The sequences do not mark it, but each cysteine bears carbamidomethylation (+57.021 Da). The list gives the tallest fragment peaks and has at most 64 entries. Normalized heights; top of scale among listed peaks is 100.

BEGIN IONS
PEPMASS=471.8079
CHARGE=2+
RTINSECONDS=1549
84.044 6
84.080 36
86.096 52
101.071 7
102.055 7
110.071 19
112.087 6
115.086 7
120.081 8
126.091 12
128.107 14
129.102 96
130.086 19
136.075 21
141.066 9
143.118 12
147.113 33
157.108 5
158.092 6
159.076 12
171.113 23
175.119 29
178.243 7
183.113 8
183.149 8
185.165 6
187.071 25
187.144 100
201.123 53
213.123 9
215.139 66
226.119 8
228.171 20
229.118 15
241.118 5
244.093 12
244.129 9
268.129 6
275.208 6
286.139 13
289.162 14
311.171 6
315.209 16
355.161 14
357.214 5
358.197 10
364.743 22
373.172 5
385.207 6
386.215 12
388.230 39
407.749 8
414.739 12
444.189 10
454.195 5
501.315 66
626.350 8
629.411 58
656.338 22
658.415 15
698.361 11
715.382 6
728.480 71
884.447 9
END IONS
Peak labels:
175.119: y1+ +R
289.162: y3+ +GG
388.230: y4+ +V
501.315: y5+ +I
629.411: y6+ +K
315.209: y6++
728.480: y7+ +V
364.743: y7++
215.139: b2+ +TI
157.108: y1-H2O+
158.092: y1-NH3+
187.144: a2+
228.171: int. VK
84.080: immonium K-NH3
86.096: immonium L/I
112.087: immonium R-NH3
Peptide matches:
1. TIVKIVGGR | very strong, 99%
Mods: none
Chemical formula: C42H79N13O11
Backbone bonds with an ion: 6 of 8
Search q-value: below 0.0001
Taxon: Prevotella intermedia
Measured neutral mass: 941.601 Da
Order taken from the database: T1-I2

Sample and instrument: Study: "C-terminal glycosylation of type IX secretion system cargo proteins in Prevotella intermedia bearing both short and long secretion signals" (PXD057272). The sample was prepared from Prevotella intermedia ATCC 25611 = DSM 20706. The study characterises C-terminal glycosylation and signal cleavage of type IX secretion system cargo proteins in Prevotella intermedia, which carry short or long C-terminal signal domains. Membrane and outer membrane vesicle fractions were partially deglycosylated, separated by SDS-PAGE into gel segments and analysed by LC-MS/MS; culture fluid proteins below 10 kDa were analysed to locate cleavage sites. Recorded for this sample: strain: ATCC 25611; medium: brain-heart infusion and tryptic soy broth with hemin, vitamin K and cysteine; time: 24 h growth. Enzymatic digestion was performed using trypsin. The instrument used was Orbitrap Fusion Lumos.